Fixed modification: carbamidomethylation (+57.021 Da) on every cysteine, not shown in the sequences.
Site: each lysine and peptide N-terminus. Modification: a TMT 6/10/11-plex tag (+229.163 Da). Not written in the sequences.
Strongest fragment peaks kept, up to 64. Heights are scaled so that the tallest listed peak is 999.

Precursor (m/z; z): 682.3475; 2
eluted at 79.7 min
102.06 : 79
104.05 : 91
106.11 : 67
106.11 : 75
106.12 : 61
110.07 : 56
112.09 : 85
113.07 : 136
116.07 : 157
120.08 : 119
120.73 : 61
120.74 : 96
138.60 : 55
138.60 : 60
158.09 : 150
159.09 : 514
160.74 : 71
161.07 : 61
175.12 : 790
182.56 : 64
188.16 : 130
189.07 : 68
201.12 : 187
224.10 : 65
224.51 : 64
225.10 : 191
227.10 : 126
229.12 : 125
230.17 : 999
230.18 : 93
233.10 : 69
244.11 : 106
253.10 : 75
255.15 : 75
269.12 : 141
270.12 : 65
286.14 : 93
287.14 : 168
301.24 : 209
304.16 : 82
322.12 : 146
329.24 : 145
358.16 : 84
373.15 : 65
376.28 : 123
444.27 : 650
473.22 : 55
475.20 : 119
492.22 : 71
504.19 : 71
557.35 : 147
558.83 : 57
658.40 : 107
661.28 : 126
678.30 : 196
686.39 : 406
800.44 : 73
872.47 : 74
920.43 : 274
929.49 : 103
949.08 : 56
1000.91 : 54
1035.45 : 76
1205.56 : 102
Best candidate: VDIEWGMER - secure
Modified residues: only the fixed ones | Elemental formula: C57[13C]4H95N14[15N]O18S | Intensity explained: 69% | Bond coverage: 8 of 8 | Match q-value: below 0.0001 | Taxon: Drosophila melanogaster | Precursor neutral mass: 1362.680 Da | Residues the ladder does not order: none
Interpreted peaks: 102.06 immonium E; 104.05 immonium M; 112.09 immonium R-NH3; 158.09 y1-NH3; 159.09 immonium W; 161.07 int(GM-CO); 175.12 y1; 189.07 int(GM); 201.12 int(DI-CO); 229.12 int(DI); 230.17 intact tag; 244.11 int(WG); 287.14 y2-NH3; 301.24 a1; 304.16 y2; 329.24 b1; 358.16 int(DIE); 373.15 int(EWG); 444.27 b2; 475.20 y4-NH3; 492.22 y4; 504.19 int(EWGM); 557.35 b3; 658.40 a4; 661.28 y5-NH3; 678.30 y5; 686.39 b4; 872.47 b5; 920.43 y7; 929.49 b6; 1035.45 y8

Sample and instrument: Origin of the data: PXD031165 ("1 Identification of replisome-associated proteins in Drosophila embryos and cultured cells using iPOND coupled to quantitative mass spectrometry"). In terms of species, the sample is from Drosophila melanogaster. Sample conditions: material: whole embryos; time: 3-5 h after egg laying (post-MZT); extract: iPOND streptavidin pull-down of EdU-labelled nascent chromatin; multiplexed conditions: EdU pulse and thymidine chase replicates. The proteins had been digested by trypsin. Fragmentation used: HCD.